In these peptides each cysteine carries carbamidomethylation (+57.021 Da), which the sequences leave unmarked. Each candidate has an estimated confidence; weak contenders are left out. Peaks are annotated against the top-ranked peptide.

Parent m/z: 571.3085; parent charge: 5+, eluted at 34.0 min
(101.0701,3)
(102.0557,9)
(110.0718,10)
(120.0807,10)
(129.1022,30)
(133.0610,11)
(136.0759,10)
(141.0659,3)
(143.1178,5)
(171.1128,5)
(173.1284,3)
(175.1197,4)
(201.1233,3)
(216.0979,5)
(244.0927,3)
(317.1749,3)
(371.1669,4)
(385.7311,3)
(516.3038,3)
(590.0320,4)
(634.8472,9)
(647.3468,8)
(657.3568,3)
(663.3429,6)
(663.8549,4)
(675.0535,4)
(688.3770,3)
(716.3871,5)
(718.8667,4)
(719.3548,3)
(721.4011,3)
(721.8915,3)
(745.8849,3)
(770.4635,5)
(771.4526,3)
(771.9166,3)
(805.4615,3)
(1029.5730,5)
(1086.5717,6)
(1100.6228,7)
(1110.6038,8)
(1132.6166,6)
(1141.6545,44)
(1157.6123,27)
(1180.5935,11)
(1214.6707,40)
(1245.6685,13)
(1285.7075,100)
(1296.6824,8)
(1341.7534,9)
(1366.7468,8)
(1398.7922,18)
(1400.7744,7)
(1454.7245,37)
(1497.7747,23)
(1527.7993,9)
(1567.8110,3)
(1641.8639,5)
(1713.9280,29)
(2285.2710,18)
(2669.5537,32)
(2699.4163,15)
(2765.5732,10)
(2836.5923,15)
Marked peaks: 1100.6228 = y9; 1214.6707 = y10; 1285.7075 = y11; 1398.7922 = y12; 1641.8639 = y14; 129.1022 = b2++; 385.7311 = b6++; 1110.6038 = b9; 663.3429 = b11++; 1454.7245 = b12; 1567.8110 = b13; 634.8472 = y11-NH3++; 718.8667 = b12-H2O++; 719.3548 = b12-NH3++; 371.1669 = int. ANAN; 101.0701 = Imm-Q; 102.0557 = Imm-E
Candidate: KKVWLDPNETNEIANANSRQQIRK
Reliability: highly likely
PTMs: none; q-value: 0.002; Protein's organism: Mus musculus; Observed mass: 2851.506 Da

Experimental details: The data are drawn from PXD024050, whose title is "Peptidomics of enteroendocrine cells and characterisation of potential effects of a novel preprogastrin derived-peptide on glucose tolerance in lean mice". The sample was obtained from Mus musculus. Digestion: none; peptides measured without protease treatment. Measurements were performed with Q Exactive as the instrument.